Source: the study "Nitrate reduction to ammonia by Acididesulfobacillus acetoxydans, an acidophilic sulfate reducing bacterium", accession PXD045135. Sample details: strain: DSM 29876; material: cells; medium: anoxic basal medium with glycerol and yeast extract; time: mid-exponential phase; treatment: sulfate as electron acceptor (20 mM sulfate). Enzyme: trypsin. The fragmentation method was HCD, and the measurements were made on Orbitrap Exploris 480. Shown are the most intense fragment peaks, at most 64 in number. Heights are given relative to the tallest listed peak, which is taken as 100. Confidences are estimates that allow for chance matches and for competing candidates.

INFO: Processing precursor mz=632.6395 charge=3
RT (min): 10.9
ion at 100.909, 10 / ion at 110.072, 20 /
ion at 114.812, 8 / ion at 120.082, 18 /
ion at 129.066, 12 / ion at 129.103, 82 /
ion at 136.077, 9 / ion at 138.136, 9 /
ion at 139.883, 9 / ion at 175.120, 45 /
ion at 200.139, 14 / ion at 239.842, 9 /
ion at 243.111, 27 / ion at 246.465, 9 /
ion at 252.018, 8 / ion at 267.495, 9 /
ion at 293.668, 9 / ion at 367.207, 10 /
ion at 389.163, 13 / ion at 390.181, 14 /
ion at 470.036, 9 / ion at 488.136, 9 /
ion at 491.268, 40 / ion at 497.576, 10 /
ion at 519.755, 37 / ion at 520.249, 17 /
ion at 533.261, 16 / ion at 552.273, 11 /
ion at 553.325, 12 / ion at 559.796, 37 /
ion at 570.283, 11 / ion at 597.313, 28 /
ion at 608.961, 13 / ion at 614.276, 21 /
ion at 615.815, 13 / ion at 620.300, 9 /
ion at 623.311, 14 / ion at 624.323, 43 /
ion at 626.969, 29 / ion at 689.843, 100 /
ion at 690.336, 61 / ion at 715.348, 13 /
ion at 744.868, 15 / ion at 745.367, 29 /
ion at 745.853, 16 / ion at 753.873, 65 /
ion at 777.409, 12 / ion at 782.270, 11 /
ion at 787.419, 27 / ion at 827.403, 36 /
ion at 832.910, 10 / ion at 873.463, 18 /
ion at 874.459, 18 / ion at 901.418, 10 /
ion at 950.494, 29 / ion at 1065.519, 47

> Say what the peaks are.
689.84 is y11^2, 753.87 is y12^2, 175.12 is y1, 624.32 is y10^2, 491.27 is y8^2, 559.80 is y9^2, 827.40 is y13^2, 626.97 is precursor-NH3^3, 745.37 is y12-NH3^2, 243.11 is b3, 110.07 is H immonium, 120.08 is F immonium, 744.87 is y12-H2O^2, 390.18 is b4, 615.82 is y10-NH3^2, 608.96 is y15^3, 129.07 is b2

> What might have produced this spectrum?
AGNFQMEHPSHSERLR
Match probability: 0.99
Other candidates: n/a